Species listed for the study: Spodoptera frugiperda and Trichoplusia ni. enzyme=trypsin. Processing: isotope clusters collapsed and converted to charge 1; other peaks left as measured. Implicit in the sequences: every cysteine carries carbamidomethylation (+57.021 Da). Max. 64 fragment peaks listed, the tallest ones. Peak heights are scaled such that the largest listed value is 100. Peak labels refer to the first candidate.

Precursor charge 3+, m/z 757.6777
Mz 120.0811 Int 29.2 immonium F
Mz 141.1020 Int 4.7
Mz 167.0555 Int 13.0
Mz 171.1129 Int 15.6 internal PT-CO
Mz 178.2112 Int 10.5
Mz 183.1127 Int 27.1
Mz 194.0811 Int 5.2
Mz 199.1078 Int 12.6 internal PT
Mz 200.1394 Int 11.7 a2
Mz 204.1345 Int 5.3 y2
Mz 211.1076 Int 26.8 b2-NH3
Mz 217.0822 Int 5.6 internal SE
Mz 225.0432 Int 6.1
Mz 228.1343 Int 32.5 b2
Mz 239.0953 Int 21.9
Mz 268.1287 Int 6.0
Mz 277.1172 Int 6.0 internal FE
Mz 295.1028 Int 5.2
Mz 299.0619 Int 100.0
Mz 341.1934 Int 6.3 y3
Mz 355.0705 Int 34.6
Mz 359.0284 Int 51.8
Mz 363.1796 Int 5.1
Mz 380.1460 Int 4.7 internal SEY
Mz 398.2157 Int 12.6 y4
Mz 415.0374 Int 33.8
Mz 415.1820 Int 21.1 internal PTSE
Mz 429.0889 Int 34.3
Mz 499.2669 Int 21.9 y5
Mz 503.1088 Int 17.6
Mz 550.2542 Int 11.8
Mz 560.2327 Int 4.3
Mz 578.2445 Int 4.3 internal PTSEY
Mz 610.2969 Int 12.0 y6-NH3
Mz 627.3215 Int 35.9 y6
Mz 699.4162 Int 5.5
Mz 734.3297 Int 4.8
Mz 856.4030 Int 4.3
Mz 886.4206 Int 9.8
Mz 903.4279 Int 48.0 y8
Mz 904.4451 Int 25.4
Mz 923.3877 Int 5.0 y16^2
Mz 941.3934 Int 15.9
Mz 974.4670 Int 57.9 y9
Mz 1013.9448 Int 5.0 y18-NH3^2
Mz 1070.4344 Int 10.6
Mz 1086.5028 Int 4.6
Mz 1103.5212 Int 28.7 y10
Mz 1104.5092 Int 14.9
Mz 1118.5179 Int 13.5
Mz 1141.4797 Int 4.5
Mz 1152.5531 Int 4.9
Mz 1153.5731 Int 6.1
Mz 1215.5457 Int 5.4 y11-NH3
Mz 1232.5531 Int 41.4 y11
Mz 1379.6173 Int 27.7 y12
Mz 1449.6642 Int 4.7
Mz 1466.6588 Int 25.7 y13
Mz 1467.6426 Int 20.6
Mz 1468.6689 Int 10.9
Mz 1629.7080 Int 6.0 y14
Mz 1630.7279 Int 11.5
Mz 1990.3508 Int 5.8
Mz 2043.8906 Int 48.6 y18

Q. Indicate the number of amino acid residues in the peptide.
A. It contains 20 residues.

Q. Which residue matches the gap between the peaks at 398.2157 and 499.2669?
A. The gap is 101.0512, which matches threonine (T), residue mass 101.0477.

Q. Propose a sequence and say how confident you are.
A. LNPTSEYSFEEAFEQTGHGK (near certain, 99%)